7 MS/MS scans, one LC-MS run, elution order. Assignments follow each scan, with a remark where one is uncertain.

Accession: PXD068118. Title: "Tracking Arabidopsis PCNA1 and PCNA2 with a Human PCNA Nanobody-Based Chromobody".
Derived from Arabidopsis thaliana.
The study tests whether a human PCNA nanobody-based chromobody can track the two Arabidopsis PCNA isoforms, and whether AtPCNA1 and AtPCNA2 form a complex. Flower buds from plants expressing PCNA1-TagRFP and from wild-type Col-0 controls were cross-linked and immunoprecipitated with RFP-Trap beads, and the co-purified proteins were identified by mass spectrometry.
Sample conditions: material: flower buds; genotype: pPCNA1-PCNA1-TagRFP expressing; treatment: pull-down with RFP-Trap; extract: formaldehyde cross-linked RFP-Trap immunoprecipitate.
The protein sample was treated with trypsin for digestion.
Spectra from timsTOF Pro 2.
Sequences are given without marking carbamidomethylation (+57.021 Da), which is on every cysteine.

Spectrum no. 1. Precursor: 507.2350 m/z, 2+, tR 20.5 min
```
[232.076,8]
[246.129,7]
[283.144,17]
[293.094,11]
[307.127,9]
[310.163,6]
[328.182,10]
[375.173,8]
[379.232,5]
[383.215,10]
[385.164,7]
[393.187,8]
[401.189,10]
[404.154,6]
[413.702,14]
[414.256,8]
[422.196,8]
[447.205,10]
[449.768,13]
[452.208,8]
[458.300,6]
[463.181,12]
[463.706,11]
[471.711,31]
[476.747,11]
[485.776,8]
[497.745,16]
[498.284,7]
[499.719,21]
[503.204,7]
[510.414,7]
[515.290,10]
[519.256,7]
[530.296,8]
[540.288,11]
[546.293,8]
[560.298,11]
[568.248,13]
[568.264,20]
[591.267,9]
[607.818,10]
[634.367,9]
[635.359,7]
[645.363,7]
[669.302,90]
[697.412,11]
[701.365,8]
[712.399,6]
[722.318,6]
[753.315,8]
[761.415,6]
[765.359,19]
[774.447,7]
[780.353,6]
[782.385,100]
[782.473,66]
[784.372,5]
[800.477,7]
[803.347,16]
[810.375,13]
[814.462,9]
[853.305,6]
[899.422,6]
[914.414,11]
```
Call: ACITFCNK
Reliability: favoured
Measured neutral mass: 1012.455 Da
Interpreted peaks: 232.076: b2, 404.154: y3-NH3, 471.711: y7 2+, 568.248: y4, 669.302: y5, 753.315: b6, 765.359: y6-NH3, 782.385: y6

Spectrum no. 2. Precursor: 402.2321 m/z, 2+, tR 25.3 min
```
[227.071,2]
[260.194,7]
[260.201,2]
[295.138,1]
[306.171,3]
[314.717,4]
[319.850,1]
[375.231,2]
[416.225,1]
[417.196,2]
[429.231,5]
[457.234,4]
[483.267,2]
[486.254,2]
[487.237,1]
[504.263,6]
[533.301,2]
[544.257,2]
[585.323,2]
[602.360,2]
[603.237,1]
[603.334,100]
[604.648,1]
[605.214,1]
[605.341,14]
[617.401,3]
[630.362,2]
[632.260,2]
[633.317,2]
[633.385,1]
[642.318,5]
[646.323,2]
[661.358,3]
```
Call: SIVEDLK
Reliability: favoured
Measured neutral mass: 802.450 Da
Interpreted peaks: 260.194: y2, 429.231: b4, 486.254: y4-H2O, 487.237: y4-NH3, 504.263: y4, 544.257: b5, 585.323: y5-H2O, 603.334: y5

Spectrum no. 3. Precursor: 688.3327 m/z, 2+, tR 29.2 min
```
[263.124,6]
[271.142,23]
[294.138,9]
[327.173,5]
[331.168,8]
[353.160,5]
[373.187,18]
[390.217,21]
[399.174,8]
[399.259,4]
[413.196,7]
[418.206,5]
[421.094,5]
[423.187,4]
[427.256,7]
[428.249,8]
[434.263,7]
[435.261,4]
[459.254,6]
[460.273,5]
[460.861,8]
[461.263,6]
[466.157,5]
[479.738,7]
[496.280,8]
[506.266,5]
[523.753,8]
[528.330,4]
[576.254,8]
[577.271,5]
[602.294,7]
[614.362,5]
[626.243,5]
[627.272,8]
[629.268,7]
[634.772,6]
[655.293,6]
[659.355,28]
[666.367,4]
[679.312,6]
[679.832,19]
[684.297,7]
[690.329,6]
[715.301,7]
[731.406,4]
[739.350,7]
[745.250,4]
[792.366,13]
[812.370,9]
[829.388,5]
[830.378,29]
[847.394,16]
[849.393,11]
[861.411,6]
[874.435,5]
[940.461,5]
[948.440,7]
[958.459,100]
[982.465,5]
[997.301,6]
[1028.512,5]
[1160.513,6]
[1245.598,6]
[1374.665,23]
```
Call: unidentified
Measured neutral mass: 1374.651 Da

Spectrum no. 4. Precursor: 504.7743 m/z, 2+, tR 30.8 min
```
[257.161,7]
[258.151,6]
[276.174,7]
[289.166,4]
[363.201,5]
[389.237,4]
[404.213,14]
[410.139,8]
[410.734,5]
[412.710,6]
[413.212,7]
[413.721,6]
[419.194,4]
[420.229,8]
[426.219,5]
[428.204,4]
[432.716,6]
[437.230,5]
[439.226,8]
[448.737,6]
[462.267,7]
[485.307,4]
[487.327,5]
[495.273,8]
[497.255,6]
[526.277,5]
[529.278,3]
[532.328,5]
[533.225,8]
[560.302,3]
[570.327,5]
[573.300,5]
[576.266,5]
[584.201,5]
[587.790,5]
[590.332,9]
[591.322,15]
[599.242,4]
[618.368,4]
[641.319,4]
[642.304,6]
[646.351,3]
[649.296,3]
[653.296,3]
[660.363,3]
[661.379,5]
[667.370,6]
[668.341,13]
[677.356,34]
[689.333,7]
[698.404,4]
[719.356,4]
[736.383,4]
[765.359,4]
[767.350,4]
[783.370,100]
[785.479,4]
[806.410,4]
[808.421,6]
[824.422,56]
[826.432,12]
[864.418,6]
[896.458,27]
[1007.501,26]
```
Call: ALFSQVTSR
Reliability: probable
Mods: none | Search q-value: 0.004 | Measured neutral mass: 1007.534 Da | Order not fixed by the main ion series: A1-L2, T7-R9
Interpreted peaks: 363.201: y3, 412.710: y7 2+, 462.267: y4, 529.278: b5-H2O, 573.300: y5-NH3, 590.332: y5, 646.351: b6, 677.356: y6, 806.410: y7-H2O, 824.422: y7

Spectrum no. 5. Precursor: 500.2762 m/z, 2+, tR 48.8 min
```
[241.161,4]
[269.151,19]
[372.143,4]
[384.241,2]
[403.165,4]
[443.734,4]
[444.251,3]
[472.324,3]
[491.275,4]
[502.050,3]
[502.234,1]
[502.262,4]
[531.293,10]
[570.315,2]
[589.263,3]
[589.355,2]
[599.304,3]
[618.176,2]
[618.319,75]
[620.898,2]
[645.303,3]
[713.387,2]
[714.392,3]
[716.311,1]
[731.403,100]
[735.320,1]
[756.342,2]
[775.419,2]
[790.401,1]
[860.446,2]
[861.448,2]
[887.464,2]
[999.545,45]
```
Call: no peptide assigned
Measured neutral mass: 998.538 Da

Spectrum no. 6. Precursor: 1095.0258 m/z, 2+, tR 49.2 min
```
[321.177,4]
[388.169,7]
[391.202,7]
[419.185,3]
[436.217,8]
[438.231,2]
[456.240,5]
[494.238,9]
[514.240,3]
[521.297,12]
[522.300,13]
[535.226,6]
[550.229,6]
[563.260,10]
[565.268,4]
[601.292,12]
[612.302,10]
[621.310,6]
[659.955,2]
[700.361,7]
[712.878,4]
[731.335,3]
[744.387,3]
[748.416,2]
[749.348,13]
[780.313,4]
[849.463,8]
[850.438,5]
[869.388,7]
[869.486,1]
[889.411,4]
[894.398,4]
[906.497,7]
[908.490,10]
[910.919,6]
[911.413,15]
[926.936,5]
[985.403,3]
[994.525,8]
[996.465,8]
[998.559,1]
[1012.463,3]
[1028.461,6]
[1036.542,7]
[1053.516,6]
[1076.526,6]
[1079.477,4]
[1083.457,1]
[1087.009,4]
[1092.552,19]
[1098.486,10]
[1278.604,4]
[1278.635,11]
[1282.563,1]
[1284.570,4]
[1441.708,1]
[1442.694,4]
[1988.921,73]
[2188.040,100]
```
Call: unassigned
Measured neutral mass: 2188.037 Da

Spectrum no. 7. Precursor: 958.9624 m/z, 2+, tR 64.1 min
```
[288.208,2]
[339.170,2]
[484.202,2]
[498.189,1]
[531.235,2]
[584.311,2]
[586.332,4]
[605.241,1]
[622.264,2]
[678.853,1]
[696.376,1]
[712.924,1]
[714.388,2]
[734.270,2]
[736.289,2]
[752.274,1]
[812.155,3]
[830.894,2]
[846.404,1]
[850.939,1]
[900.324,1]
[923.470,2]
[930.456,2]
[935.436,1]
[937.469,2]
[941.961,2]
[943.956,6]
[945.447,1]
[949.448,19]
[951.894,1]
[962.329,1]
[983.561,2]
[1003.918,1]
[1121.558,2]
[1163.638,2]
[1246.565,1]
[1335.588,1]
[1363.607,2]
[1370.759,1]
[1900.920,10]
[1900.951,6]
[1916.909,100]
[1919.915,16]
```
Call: none found
Measured neutral mass: 1915.910 Da